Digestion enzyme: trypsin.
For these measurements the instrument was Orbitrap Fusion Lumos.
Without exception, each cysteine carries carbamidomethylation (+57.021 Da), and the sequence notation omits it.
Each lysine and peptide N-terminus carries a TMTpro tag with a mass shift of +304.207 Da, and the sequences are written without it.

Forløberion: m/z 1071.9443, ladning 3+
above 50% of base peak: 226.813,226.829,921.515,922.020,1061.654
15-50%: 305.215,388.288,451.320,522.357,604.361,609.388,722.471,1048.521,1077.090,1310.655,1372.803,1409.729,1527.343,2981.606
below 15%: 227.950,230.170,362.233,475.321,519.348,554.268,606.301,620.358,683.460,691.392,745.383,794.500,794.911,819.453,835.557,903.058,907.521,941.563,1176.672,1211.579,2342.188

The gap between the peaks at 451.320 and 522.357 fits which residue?
They sit 71.037 apart, and that matches alanine (A) (residue mass 71.037).

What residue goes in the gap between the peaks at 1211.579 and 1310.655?
Peak-to-peak difference 99.076; matches valine (V), residue mass 99.068.

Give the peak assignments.
* 451.320 = y1 +K
* 522.357 = y2 +A
* 609.388 = y3 +S
* 722.471 = y4 +L
* 835.557 = y5 +L
* 1061.654 = y7 +PE
* 1176.672 = y8 +D
* 1372.803 = y10 +PV
* 903.058 = y11++ +K
* 362.233 = b1 +G
* 475.321 = b2 +I
* 604.361 = b3 +E
* 691.392 = b4 +S
* 819.453 = b6 +GA
* 1048.521 = b8 +ND
* 1211.579 = b9 +Y
* 1310.655 = b10 +V
* 1409.729 = b11 +V
* 921.515 = b12++ +K
* 1077.090 = b15++ +PVD
* 305.215 = tag ion
* 922.020 = b12++ isotope

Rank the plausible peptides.
GIESGANDYVVKPVDPELLSAK
Conf.: 0.99
Not ruled out: -

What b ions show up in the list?
b1, b2, b3, b4, b6, b8, b9, b10, b11, b12 and b15.